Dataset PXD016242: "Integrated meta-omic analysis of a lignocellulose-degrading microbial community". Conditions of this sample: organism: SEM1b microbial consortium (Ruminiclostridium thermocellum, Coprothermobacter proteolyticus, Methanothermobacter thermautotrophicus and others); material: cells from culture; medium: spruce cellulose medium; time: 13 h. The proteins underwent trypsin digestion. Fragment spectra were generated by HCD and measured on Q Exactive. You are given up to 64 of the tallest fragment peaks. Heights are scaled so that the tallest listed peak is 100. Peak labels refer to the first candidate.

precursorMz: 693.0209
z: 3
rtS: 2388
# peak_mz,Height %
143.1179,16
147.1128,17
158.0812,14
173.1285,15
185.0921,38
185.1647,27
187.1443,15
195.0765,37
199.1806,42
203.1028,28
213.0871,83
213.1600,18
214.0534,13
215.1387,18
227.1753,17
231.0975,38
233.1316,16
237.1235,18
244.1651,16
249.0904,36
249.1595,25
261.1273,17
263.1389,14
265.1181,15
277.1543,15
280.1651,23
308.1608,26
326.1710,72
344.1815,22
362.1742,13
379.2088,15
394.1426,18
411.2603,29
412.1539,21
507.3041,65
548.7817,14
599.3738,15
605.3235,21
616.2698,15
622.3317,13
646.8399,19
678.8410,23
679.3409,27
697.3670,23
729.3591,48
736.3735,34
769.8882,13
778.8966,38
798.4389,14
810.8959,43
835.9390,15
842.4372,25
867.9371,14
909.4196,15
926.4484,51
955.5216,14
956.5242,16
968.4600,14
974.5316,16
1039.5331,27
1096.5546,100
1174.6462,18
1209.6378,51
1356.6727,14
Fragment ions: 147.1128 = y1 | 507.3041 = y4 | 622.3317 = y5 | 736.3735 = y6 | 926.4484 = y7 | 1039.5331 = y8 | 1096.5546 = y9 | 548.7817 = y9++ | 1209.6378 = y10 | 605.3235 = y10++ | 1356.6727 = y11 | 678.8410 = y11++ | 729.3591 = y12++ | 810.8959 = y13++ | 231.0975 = b2 | 344.1815 = b3 | 909.4196 = y7-NH3 | 646.8399 = y11-CH4SO++ | 697.3670 = y12-CH4SO++ | 778.8966 = y13-CH4SO++ | 213.0871 = b2-H2O | 326.1710 = b3-H2O | 203.1028 = a2 | 187.1443 = internal TL-CO | 199.1806 = internal LI-CO | 215.1387 = internal TL | 227.1753 = internal LI | 233.1316 = internal M(+15.99)L-CO | 237.1235 = internal YT-CO | 249.0904 = internal TM(+15.99) | 249.1595 = internal IY-CO | 261.1273 = internal M(+15.99)L | 265.1181 = internal YT | 277.1543 = internal IY | 362.1742 = internal TM(+15.99)L | 394.1426 = internal YTM(+15.99)-H2O | 412.1539 = internal YTM(+15.99) | 679.3409 = y11++ 13C
Best match: ETLIYTM(+15.99)LGLW(+3.99)NDGFRK
Confidence: 90%
Modifications: oxidation on M7 and oxidation to kynurenine on W11
Chemical formula: C94H145N23O28S
Error: +2.8 ppm
Intensity explained: 71%
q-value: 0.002
From protein: Putative creatinine amidohydrolase (Cst_c10320, L7VIX2)
Location: 151-167
Taxon: Thermoclostridium stercorarium
Order not fixed by the main ion series: E1-T2, G14-R16